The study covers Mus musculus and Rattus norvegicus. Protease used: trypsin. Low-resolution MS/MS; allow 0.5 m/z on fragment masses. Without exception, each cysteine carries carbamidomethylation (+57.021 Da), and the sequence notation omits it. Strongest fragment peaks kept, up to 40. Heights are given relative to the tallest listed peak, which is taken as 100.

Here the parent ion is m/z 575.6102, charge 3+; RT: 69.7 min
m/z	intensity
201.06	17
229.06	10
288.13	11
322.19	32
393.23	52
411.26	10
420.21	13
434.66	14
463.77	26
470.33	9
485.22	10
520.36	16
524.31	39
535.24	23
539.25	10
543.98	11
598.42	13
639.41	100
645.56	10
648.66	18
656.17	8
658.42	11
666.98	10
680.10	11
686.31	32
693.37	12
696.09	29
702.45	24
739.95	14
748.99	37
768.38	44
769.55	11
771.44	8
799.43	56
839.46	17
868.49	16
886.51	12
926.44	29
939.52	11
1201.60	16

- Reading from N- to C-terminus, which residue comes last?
  Arginine, symbol R.

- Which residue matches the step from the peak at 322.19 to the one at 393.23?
  The gap equals 71.04 and corresponds to alanine (A), which has a residue mass of 71.04.

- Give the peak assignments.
  y2	322.19
y3	393.23
y4	524.31
y5	639.41
y6	768.38
y7	839.46
y7^2	420.21
y8	926.44
y8^2	463.77
y9^2	520.36
y11^2	648.66
y13^2	748.99
b2	229.06
b6	686.31
b7	799.43
b8	886.51
b10^2	543.98
b11	1201.60
b12^2	666.98
b13^2	702.45
y13-H2O^2	739.95
b5-H2O	539.25
b8-H2O	868.49
b9-H2O	939.52
b9-H2O^2	470.33
b13-H2O^2	693.37
a2	201.06
a3	288.13
b4-H2O or y7-H2O^2	411.26
y6 iso1	769.55

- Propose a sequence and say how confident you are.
  * DLSLQEISAEDMAFR [0.99]

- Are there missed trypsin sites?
  No missed cleavages.

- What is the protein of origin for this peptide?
  Ermin (Ermn, Q5EBJ4, Mus musculus), residues 96 to 110.